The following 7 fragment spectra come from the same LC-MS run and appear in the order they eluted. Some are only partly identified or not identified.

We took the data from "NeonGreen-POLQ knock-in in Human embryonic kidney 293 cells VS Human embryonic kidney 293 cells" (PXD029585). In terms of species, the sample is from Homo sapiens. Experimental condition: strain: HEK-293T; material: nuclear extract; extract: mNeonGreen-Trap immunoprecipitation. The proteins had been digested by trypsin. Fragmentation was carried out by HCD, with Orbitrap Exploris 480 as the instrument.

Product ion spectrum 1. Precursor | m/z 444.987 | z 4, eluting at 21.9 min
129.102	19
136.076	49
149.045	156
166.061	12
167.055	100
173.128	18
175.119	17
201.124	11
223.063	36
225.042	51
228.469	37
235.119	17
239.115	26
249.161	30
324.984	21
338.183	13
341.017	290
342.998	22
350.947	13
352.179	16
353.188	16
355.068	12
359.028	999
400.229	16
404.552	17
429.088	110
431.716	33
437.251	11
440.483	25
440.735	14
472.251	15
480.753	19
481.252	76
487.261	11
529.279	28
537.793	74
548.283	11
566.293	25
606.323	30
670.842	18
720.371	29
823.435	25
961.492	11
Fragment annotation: nothing assigned
Proposed peptide: unassigned

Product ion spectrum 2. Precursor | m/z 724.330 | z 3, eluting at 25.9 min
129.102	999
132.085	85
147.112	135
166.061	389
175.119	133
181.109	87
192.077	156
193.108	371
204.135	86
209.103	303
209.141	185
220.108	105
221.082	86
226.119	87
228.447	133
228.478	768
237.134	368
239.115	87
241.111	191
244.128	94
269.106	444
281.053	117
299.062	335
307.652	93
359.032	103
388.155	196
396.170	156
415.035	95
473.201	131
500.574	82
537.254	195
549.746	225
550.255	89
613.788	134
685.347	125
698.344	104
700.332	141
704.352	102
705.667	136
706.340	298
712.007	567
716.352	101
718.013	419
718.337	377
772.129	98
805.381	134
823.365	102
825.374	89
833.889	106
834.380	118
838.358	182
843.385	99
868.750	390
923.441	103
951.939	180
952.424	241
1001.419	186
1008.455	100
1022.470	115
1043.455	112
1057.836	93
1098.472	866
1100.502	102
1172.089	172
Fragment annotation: y1-H2O (129.102); y1 (147.112); y2-H2O (226.119); a2 (241.111); y2 (244.128); b2 (269.106); b3-H2O (388.155); b8++ (473.201); b9++ (537.254); y9++ (549.746); y10++ (613.788); y7 (838.358); y16++ (951.939); y8 (1001.419); y17-H2O++ (1008.455); y9 (1098.472)
Proposed peptide: HMHVHTSDKPYLCKM(ox)CD(-h2o)K
Confidence: 0.40
Other contenders: none

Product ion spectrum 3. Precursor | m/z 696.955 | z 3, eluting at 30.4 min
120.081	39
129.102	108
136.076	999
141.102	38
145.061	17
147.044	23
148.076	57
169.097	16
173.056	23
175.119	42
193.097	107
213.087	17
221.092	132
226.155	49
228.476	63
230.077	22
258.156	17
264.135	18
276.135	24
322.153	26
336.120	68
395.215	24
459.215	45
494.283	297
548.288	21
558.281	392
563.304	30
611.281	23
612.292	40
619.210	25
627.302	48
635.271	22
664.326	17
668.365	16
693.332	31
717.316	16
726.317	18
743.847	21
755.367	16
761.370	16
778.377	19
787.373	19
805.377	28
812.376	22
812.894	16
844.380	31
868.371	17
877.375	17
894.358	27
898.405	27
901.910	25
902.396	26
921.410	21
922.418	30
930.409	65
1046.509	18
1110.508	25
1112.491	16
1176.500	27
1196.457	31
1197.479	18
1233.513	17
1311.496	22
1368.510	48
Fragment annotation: immonium F (120.081); immonium Y (136.076); GS internal (145.061); GD internal (173.056); y1 (175.119); a2 (193.097); b2 (221.092); GDG internal (230.077); y2-CH4SO (258.156); FQ internal (276.135); y2 (322.153); b3 (336.120); y3-CH4SO (395.215); y3 (459.215); y4-CH4SO (494.283); y4 (558.281); y12++ (726.317); y16-H2O++ (868.371); y16++ (877.375); y10-CH4SO (1112.491); y10 (1176.500)
Proposed peptide: YGDGGSTFQSTTGHC(diox)VHM(ox)R
Confidence: 0.35
Other contenders: none

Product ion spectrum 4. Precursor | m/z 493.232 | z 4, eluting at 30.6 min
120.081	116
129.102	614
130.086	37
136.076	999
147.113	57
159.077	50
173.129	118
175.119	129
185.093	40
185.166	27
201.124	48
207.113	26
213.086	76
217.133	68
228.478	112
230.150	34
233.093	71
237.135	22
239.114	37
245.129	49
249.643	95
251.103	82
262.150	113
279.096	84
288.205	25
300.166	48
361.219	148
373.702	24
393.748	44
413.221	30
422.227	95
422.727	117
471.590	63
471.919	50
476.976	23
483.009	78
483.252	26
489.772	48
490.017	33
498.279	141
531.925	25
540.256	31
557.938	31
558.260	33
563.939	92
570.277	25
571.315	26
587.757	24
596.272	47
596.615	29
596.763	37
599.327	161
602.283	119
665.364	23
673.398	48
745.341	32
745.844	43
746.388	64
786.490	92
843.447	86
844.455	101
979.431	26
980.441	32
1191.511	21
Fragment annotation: immonium F (120.081); immonium Y (136.076); y1 (175.119); PD-CO internal (185.093); PD internal (213.086); TK internal (230.150); HV internal (237.135); TH internal (239.114); y2-NH3 (245.129); y4++ (249.643); a2 (251.103); y2 (262.150); b2 (279.096); y5++ (300.166); y3 (361.219); y6++ (373.702); y7-H2O++ (413.221); y7++ (422.227); y7++ isotope (422.727); y4 (498.279); y15+++ (563.939); y5 (599.327); y16+++ (602.283); y13++ (745.844); y6 (746.388); y7 (843.447); y7 isotope (844.455)
Proposed peptide: YDAKCTKPDCPFTHVSR at M+2
Confidence: 0.90
Other contenders: none
Share of listed intensity explained: 59%
Bond coverage: 10 of 16
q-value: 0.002

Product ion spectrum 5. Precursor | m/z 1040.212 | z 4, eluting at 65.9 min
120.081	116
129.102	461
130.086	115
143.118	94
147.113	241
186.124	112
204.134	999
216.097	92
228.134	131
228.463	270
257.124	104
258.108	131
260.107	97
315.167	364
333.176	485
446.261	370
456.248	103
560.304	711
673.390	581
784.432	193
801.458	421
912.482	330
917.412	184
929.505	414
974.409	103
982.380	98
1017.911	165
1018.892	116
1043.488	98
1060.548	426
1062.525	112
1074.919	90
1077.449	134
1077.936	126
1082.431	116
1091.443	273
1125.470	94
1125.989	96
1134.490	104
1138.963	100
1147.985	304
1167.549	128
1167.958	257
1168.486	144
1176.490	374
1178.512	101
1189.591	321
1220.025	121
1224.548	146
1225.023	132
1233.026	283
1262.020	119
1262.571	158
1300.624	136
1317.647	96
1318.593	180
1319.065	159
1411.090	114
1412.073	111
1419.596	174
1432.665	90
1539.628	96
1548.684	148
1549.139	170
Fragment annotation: immonium F (120.081); y1-H2O (129.102); y1-NH3 (130.086); y1 (147.113); y2-H2O (186.124); y2 (204.134); SQ internal (216.097); LN internal (228.134); QQ internal (257.124); EQ internal (258.108); QM internal (260.107); y3-H2O (315.167); y3 (333.176); y4 (446.261); y8-H2O++ (456.248); y5 (560.304); y6 (673.390); y7-NH3 (784.432); y7 (801.458); y8-NH3 (912.482); b7 (917.412); y8 (929.505); y9 (1060.548); b9 (1077.449); b21-H2O++ (1168.486); y10 (1189.591); b22-H2O++ (1225.023); y11-NH3 (1300.624); y11 (1317.647); b35+++ (1318.593); b26-NH3++ (1412.073); y12 (1432.665); b28++ (1549.139)
Proposed peptide: KEQMERDGCSEQESQPCAFIGIGNSDQEMQQLNLEGK at M+1
Confidence: 0.70
Other contenders: KEQMERDGCSEQESQPCAFIGIGN(deam)SDQEMQQLNLEGK, 0.15
The 1 Da shift has two readings: isotope or deamidation.

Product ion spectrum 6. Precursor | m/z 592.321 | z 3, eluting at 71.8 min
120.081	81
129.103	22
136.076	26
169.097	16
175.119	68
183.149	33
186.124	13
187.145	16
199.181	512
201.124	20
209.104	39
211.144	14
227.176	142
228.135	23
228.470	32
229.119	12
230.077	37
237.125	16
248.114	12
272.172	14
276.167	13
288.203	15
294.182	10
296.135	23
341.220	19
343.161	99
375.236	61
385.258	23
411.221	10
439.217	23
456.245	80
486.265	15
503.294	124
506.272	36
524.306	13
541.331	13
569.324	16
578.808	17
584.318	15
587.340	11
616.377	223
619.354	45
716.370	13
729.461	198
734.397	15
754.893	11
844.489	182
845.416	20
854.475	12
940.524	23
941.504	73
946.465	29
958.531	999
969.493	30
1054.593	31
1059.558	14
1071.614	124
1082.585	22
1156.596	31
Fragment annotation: immonium F (120.081); y1 (175.119); b2 (209.104); y2 (272.172); b3 (296.135); y3 (385.258); b5 (506.272); y10++ (578.808); b6 (619.354); y6 (716.370); y7 (845.416); y8 (946.465); y9 (1059.558); y10 (1156.596)
Proposed peptide: HASPILPITEFSD(-h2o)IPR
Confidence: 0.15
Other contenders: HASPILPITEFS(-h2o)DIPR, 0.10; HASPILPITE(-h2o)FSDIPR, 0.10
Same sequence; the site is what is uncertain.

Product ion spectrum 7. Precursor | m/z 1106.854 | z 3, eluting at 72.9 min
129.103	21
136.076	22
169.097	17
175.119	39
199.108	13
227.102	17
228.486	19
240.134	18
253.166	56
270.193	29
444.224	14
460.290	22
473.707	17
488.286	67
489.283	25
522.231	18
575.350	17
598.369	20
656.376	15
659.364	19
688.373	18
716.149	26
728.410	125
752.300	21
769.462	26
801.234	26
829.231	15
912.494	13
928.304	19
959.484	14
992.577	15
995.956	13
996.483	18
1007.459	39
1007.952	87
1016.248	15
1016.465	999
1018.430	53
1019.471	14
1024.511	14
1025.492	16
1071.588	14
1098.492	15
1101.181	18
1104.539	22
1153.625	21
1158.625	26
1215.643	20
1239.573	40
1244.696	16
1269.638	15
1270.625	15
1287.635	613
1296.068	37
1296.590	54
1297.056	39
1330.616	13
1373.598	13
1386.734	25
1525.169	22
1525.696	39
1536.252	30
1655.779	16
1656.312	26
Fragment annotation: y1 (175.119); b2-NH3 (253.166); b2 (270.193); y5 (659.364); b6 (728.410); y18-H2O++ (1007.459); y18-NH3++ (1007.952); y18++ (1016.465); precursor-NH3+++ (1101.181); b13 (1287.635); y25++ (1296.068)
Proposed peptide: LRPFVDGTAGASDPPCVRGM(ox)D(-h2o)SCSLEIANWR
Confidence: 0.10
Other contenders: LRPFVDGTAGASDPPCVRGM(ox)DS(-h2o)CSLEIANWR, 0.10; LRPFVDGTAGASDPPCVRGM(ox)DSCS(-h2o)LEIANWR, 0.10; LRPFVDGTAGASDPPCVRGM(ox)DSCSLE(-h2o)IANWR, 0.05
Same sequence; the site is what is uncertain.